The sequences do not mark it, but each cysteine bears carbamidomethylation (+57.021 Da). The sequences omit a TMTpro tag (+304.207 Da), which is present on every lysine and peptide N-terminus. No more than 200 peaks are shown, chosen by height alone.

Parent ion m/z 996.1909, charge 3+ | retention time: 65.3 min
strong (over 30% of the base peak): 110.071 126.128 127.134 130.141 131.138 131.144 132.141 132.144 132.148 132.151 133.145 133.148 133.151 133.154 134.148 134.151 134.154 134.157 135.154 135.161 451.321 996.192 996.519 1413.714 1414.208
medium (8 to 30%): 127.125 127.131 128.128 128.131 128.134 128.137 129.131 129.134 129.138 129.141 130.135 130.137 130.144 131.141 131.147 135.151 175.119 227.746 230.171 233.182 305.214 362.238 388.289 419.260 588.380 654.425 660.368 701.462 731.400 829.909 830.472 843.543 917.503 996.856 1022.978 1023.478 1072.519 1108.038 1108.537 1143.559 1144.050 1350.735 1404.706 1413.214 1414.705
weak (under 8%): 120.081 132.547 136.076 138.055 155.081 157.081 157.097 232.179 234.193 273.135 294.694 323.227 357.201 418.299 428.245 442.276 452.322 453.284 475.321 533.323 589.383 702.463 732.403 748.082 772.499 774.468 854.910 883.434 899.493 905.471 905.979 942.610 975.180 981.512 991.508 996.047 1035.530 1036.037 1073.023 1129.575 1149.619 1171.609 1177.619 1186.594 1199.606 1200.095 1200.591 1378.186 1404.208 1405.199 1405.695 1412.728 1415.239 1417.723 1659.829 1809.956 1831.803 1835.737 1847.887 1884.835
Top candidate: GGPGSAVSPYPTFNPSSDVAALHK, carrying a sodium ion in place of a proton (+21.982 Da) at an undetermined site
Confidence: high, 90%
Source protein: Annexin A1 (ANXA1, P04083) | Protein positions: 30-53 | Organism: Homo sapiens
Identified fragments:
mz,ion
110.071,immonium H
120.081,immonium F
126.128,reporter ion
127.125,reporter ion
127.131,reporter ion
127.134,reporter ion
128.128,reporter ion
128.131,reporter ion
128.134,reporter ion
128.137,reporter ion
129.131,reporter ion
129.134,reporter ion
129.138,reporter ion
129.141,reporter ion
130.135,reporter ion
130.137,reporter ion
130.141,reporter ion
130.144,reporter ion
131.138,reporter ion
131.141,reporter ion
131.144,reporter ion
131.147,reporter ion
132.141,reporter ion
132.144,reporter ion
132.148,reporter ion
132.151,reporter ion
133.145,reporter ion
133.148,reporter ion
133.151,reporter ion
133.154,reporter ion
134.148,reporter ion
134.151,reporter ion
134.154,reporter ion
134.157,reporter ion
135.151,reporter ion
135.154,reporter ion
135.161,reporter ion
136.076,immonium Y
155.081,GP internal
294.694,y_2^2
305.214,tag ion
362.238,b_1
419.260,b_2
451.321,y_1
452.322,y_1 M+1
588.380,y_2
589.383,y_2 M+1
660.368,b_5
701.462,y_3
702.463,y_3 M+1
731.400,b_6
732.403,b_6 M+1
772.499,y_4
830.472,b_7
843.543,y_5
899.493,b_8-H2O
905.471,y_14^2
905.979,y_14^2 M+1
917.503,b_8
942.610,y_6
996.192,precursor^3
996.519,precursor^3 M+1
996.856,precursor^3 M+2
1035.530,y_16^2
1036.037,y_16^2 M+1
1149.619,y_8-NH3
1177.619,b_10
1350.735,y_10
1809.956,y_14

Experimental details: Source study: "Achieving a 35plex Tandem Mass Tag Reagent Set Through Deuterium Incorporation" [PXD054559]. Sample from Homo sapiens. Sample conditions: material: cells. enzyme=trypsin. The fragments were produced by HCD.